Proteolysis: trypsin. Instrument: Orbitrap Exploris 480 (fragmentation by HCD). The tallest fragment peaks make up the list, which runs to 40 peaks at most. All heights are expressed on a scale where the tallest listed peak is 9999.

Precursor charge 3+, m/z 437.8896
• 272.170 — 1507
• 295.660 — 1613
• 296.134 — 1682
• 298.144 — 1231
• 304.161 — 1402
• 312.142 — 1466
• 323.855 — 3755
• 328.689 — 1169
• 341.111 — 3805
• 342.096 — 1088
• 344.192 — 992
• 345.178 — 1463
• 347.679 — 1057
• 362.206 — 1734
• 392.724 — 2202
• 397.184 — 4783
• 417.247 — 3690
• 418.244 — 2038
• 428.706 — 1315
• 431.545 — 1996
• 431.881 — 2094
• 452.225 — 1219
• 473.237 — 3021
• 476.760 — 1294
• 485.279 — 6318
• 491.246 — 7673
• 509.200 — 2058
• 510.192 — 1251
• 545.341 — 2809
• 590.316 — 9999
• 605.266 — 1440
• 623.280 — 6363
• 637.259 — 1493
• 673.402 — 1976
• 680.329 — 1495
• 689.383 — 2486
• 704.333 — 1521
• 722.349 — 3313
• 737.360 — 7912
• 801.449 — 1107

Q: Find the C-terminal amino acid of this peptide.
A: K (lysine).

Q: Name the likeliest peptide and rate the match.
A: SAHTPEVVEQSK (confidence 99%)

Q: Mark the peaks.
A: y(3) (362.206), y(4) (491.246), y(5) (590.316), y(5)(2+) (295.660), y(6) (689.383), b(3) (296.134), b(4) (397.184), b(6) (623.280), b(6)(2+) (312.142), b(7) (722.349), y(3)-H2O (344.192), y(3)-NH3 (345.178), y(4)-H2O (473.237), b(6)-H2O (605.266), b(7)-H2O (704.333), p-H2O(3+) (431.881)

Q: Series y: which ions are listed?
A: y3, y4, y5 and y6.